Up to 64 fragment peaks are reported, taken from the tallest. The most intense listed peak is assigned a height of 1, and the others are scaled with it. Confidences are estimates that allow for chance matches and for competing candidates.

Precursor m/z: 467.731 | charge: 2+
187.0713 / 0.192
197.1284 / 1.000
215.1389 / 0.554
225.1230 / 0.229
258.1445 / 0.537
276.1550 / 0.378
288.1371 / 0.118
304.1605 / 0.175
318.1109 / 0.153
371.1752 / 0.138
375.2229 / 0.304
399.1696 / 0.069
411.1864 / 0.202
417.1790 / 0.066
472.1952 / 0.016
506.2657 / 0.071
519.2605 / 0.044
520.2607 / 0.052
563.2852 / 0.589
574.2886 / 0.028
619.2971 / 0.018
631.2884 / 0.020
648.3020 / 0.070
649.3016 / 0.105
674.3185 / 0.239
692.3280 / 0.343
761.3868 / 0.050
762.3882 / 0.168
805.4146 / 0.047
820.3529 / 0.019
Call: ELEGMVEK (99%)
PTMs: none
Bond coverage: 6 of 7
Organism: Salmo salar
Observed mass: 933.447 Da
Order not fixed by the main ion series: E7-K8
Fragment ions: 187.0713 [int EG]; 215.1389 [a2]; 225.1230 [b2-H2O]; 258.1445 [y2-H2O]; 276.1550 [y2]; 288.1371 [int GMV]; 318.1109 [int EGM]; 375.2229 [y3]; 411.1864 [b4-H2O]; 417.1790 [int EGMV]; 506.2657 [y4]; 563.2852 [y5]; 674.3185 [y6-H2O]; 692.3280 [y6]; 805.4146 [y7]

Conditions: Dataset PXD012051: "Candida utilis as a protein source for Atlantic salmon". organism=Salmo salar. Proteolysis was carried out with trypsin. The mass spectrometer was Q Exactive.